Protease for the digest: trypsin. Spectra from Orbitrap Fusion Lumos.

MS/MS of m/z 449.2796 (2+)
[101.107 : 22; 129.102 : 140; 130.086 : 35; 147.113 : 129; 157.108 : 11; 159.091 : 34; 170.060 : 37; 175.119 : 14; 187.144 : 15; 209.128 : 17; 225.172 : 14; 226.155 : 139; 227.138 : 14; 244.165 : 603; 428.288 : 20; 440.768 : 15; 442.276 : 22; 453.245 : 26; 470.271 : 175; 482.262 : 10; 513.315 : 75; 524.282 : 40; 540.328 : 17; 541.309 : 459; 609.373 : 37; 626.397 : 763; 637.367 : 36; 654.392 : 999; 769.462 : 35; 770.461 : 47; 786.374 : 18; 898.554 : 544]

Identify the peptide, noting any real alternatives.
RLAEALPK, 0.99

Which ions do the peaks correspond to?
101.107: immonium K, 129.102: y1-H2O, 130.086: y1-NH3, 147.113: y1, 226.155: y2-H2O, 227.138: y2-NH3, 244.165: y2, 428.288: y4, 440.768: precursor-NH3++, 442.276: a4, 453.245: b4-NH3, 470.271: b4, 513.315: a5, 524.282: b5-NH3, 541.309: b5, 626.397: a6, 637.367: b6-NH3, 654.392: b6

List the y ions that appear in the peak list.
y1, y2 and y4.

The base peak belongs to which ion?
m/z 654.392 is identified as b6, representing the first 6 residues (RLAEAL), charge 1+.